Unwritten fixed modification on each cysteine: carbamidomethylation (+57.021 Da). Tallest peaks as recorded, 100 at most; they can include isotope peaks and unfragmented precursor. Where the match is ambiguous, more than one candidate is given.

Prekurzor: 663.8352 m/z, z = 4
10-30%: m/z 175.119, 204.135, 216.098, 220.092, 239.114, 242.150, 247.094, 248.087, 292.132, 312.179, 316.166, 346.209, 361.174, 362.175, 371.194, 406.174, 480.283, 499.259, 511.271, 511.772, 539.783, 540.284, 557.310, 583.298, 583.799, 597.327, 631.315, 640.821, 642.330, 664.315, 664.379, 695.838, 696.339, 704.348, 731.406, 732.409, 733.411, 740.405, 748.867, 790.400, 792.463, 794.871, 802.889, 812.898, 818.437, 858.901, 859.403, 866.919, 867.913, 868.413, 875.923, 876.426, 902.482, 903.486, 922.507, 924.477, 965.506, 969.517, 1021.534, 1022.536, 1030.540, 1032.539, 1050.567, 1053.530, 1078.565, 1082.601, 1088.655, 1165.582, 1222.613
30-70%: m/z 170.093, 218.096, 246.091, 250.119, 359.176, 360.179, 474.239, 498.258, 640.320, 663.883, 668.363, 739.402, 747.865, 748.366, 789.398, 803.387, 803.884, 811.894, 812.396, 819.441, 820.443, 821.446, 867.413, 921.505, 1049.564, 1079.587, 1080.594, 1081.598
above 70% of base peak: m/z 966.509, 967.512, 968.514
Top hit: MKDVPAFLQQSQNSGPGQAAVWHR (confident, 99%)
Formula: C116H178N36O34S
Calculated mass: 2651.3027 Da
Precursor error: +3.4 ppm
Backbone bonds with an ion: 18 of 23
Marked peaks:
- b_7, 789.398
- y_14++, 747.865
- y_3, 498.258
- y_14++ isotope, 748.366
- y_15-NH3++, 803.387
- y_6, 739.402
- y_15++, 811.894
- y_5, 668.363
- y_16-NH3++, 867.413
- y_12++, 640.320
- y_15++ isotope, 812.396
- b_4, 474.239
- y_15-NH3++ isotope, 803.884
- y_9, 1021.534
- y_4, 597.327
- b_8, 902.482
- y_16-NH3++ isotope, 867.913
- b_7 isotope, 790.400
- y_9++, 511.271
- y_10, 1078.565
- y_13-NH3++, 695.838
- y_10++, 539.783
- y_2, 312.179
- y_12++ isotope, 640.821
- b_6, 642.330
- y_11++, 583.298
- y_1, 175.119
- y_16++, 875.923
- y_15-H2O++, 802.889
- y_14++ 2nd isotope, 748.867
- b_8 isotope, 903.486
- y_6 isotope, 740.405
- y_16++ isotope, 876.426
- y_13-NH3++ isotope, 696.339
- y_16-H2O++, 866.919
- y_10++ isotope, 540.284
- b_9, 1030.540
- PAFLQ internal, 557.310
- AAV internal, 242.150
- PAF internal, 316.166
- y_3 isotope, 499.259
- y_9 isotope, 1022.536
- y_9++ isotope, 511.772
- y_16-NH3++ 2nd isotope, 868.413
- y_13++, 704.348
- y_8, 924.477
- y_11++ isotope, 583.799
- y_11, 1165.582
- y_15++ 2nd isotope, 812.898
Probably mixed in: NMLFSGTNIAAGK [z=2] - y_2 204.135, b_2 246.091, y_4 346.209, b_3 359.176, y_8 731.406, y_9 818.437, y_10 965.506

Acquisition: The sample was prepared from Cricetulus griseus. Sample details: strain: CHO-K1GS (non-antibody producing); material: cell pellet; medium: CD FortiCHO with 4 mM L-glutamine; treatment: cycloheximide before harvest; dose: 100 µg/ml for 5 min; time: 96 h (exponential phase). Enzymatic digestion was performed using trypsin. Spectra were recorded on Orbitrap Eclipse using HCD fragmentation.